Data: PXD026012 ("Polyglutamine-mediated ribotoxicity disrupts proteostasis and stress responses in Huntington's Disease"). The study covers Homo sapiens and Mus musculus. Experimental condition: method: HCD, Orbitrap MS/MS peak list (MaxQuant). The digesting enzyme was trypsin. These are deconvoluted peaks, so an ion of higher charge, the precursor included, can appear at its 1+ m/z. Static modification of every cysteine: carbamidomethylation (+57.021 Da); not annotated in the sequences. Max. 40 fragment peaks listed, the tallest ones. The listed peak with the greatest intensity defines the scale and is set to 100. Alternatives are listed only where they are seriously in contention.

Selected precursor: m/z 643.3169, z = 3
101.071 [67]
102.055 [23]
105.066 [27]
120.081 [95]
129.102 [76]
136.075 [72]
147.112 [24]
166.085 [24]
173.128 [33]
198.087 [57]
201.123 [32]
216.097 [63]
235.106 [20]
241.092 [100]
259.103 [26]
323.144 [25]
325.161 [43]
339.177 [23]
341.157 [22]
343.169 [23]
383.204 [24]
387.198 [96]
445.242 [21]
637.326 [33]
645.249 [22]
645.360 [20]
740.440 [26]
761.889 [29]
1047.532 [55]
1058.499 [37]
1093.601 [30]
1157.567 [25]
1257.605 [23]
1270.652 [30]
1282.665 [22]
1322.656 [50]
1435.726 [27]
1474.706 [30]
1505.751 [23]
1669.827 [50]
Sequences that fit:
  (carb)-SQFSLTNGM(ox)YPHKLVF, 40%
  other, 60%
Neutral mass: 1926.929 Da
Identified fragments:
mz,ion
101.071,immonium Q
120.081,immonium F
136.075,immonium Y
166.085,y1+
241.092,b2-H2O+
259.103,b2+
740.440,y6+
761.889,y13++
1322.656,y11+
1435.726,y12+
1505.751,y13-NH3+
1669.827,y14+